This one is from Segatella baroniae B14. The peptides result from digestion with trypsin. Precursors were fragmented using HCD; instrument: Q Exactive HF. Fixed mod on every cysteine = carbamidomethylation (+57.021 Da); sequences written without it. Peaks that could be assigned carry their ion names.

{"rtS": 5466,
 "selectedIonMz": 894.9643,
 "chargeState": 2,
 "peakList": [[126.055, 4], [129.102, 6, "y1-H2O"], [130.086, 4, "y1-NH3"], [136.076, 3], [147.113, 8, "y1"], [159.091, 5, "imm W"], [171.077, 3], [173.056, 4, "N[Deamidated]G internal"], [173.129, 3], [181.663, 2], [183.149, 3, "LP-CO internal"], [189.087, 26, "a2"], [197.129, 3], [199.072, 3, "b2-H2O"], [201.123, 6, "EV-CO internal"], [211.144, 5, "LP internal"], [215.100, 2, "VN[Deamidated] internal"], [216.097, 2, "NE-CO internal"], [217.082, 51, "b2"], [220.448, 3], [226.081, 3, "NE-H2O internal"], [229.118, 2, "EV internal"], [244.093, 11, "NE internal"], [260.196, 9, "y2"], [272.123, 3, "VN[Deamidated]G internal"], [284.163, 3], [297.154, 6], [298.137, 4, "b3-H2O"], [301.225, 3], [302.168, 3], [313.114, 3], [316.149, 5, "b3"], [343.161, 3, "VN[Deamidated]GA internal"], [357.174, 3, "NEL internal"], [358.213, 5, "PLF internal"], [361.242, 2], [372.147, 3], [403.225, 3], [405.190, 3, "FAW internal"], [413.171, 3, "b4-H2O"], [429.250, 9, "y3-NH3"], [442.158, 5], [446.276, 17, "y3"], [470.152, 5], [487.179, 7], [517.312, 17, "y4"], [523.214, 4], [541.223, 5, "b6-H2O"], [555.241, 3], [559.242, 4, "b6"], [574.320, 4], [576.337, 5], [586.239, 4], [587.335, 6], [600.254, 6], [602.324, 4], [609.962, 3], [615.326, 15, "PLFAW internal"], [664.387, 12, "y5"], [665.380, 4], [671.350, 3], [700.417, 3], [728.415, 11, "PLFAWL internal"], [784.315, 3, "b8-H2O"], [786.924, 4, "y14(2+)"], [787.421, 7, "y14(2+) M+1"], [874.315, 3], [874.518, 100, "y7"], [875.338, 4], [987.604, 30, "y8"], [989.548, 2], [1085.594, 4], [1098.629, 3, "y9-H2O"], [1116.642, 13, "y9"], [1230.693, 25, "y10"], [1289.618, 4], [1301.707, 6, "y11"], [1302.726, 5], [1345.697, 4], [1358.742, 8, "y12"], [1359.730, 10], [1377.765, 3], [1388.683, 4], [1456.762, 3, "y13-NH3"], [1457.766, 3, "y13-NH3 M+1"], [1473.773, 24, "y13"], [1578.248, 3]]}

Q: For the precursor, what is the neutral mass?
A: Result 1787.914 Da; calc: (m/z − 1.00728) × 2.

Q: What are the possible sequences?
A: {"SEVN[Deamidated]GANELPLFAWLK": "fairly high, 95%"}

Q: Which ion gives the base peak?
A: m/z 874.518 is y7: the last 7 residues (PLFAWLK), charge 1+.

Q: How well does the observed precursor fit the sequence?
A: The m/z should be 894.9620 in theory, so the error is +2.6 ppm.